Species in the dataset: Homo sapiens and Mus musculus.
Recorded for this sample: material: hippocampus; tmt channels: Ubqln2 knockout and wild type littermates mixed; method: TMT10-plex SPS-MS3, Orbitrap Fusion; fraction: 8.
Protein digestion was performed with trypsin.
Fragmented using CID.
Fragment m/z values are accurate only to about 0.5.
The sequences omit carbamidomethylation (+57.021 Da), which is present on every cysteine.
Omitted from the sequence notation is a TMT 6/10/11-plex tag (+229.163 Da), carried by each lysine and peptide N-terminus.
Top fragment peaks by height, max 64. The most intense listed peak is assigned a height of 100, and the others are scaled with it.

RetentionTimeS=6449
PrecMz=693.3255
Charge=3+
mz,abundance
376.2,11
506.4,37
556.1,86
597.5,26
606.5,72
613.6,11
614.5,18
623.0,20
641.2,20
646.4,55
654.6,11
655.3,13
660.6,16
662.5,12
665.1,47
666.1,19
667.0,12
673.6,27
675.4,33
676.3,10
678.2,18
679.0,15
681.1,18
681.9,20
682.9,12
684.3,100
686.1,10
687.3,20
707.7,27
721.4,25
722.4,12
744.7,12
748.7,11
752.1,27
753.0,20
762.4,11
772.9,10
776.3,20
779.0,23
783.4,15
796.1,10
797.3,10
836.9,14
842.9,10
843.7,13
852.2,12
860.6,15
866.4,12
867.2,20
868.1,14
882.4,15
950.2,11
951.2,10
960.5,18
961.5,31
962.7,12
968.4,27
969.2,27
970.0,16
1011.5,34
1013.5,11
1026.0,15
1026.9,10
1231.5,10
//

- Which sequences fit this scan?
  FNEYVEVTDSPDYDR (near certain, 99%)

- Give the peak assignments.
  556.1 -> b7++, 606.5 -> b8++, 665.1 -> y5, 506.4 -> b6++, 1011.5 -> b6, 968.4 -> y8, 752.1 -> y6, 867.2 -> y7, 687.3 -> parent-H2O+++, 666.1 -> y5 isotope, 783.4 -> b4, 882.4 -> b5, 868.1 -> y7 isotope

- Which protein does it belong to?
  Phosphatase and actin regulator 2 (PHACTR2, O75167, Homo sapiens), residues 576 to 590 (other genes whose proteins hold it: 1).

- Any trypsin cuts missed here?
  The peptide contains none.

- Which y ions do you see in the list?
  y5, y6, y7 and y8.

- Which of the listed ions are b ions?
  b4, b5, b6, b7 and b8.